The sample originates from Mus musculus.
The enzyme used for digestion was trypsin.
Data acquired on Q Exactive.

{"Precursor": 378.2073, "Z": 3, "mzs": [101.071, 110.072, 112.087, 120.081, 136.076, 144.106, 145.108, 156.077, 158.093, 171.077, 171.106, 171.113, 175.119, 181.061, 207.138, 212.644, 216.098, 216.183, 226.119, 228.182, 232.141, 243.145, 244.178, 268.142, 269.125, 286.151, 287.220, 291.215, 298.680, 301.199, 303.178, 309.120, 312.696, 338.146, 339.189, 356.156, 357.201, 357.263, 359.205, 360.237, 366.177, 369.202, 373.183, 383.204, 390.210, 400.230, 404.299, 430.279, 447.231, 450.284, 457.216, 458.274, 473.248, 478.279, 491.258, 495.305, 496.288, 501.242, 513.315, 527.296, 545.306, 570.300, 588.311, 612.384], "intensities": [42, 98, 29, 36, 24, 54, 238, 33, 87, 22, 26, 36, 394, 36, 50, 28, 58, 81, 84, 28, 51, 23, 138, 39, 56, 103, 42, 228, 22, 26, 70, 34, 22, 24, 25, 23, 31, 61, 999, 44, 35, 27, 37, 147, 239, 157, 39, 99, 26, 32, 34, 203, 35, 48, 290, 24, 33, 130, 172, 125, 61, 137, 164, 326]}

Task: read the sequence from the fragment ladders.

Neutral precursor mass: 1131.600 Da, from m/z 378.2073 at charge 3+.

Starting from water plus a proton (19.018), the y series reads from the C-terminus:
y1 175.119: +156.101 = R
y2 303.178: +128.059 = Q
y3 390.210: +87.032 = S
y4 491.258: +101.048 = T
y5 588.311: +97.053 = P
The gap from the last y ion to the whole peptide (MH+) is 544.30, which corresponds to a gap of unknown composition

b ladder, read from the N-terminal end, beginning with a proton (1.007):
b1 244.178: +243.171 = V with the terminal +144.10
b2 359.205: +115.027 = D
b3 458.274: +99.069 = V
b4 545.306: +87.032 = S

The matching peptide is [iTRAQ4plex]-VDVSPTSQR; 1131.601 Da is its calculated mass.

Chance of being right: 99%
Interpreted peaks: Imm-Q = 101.071; Imm-R-NH3 = 112.087; whole tag = 145.108; y1-NH3 = 158.093; y1 = 175.119; internal SQ = 216.098; a1 = 216.183; b1 = 244.178; y2-NH3 = 286.151; y2 = 303.178; b2 = 359.205; y3-NH3 = 373.183; y3 = 390.210; a3 = 430.279; b3 = 458.274; y4-H2O = 473.248; y4 = 491.258; b4-H2O = 527.296; b4 = 545.306; y5-H2O = 570.300; y5 = 588.311